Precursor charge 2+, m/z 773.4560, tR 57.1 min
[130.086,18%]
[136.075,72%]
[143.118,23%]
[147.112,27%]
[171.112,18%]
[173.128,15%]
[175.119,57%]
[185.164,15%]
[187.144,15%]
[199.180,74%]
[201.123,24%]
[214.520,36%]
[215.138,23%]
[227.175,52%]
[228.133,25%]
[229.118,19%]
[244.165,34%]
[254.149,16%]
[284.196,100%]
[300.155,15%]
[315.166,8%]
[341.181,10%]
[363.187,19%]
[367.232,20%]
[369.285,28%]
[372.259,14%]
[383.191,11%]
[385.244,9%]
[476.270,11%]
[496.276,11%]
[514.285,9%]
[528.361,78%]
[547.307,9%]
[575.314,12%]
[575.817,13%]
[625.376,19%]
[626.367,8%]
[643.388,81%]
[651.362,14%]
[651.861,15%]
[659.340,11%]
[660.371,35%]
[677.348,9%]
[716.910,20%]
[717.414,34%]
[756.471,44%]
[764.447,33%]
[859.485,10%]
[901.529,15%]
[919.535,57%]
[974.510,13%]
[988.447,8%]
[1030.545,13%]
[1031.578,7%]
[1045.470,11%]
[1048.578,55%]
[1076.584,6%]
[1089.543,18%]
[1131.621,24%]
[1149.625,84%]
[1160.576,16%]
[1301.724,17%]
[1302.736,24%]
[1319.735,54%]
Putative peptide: ILGLTEYLDRKPK
Chance of being right: 99%
Other possibilities: nothing close
Chemical formula: C71H120N18O20; Intensity explained: 74%; Bonds covered: 12 of 12; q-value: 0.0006
Interpreted peaks:
m/z 130.086: y1-17
m/z 136.075: imm Y
m/z 143.118: int LG-28
m/z 147.112: y1
m/z 171.112: int LG
m/z 187.144: int LT-28
m/z 199.180: a2
m/z 201.123: int LD-28
m/z 215.138: int LT
m/z 227.175: b2
m/z 229.118: int LD
m/z 244.165: y2
m/z 284.196: b3
m/z 372.259: y3
m/z 385.244: int LGLT
m/z 528.361: y4
m/z 575.314: y9(2+)
m/z 575.817: y9(2+) 13C
m/z 625.376: y5-18
m/z 643.388: y5
m/z 651.362: y11-18(2+)
m/z 651.861: y11-17(2+)
m/z 660.371: y11(2+)
m/z 716.910: y12(2+)
m/z 717.414: y12(2+) 13C
m/z 756.471: y6
m/z 764.447: prec-18(2+)
m/z 901.529: y7-18
m/z 919.535: y7
m/z 1048.578: y8
m/z 1131.621: y9-18
m/z 1149.625: y9
m/z 1301.724: y11-18
m/z 1302.736: b11
m/z 1319.735: y11

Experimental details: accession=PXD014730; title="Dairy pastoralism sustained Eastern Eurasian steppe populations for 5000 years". Sample details: organism: Homo sapiens (ancient); material: dental calculus; extract: demineralized, SP3 protein extraction. Proteolysis: trypsin. MS instrument: Q Exactive.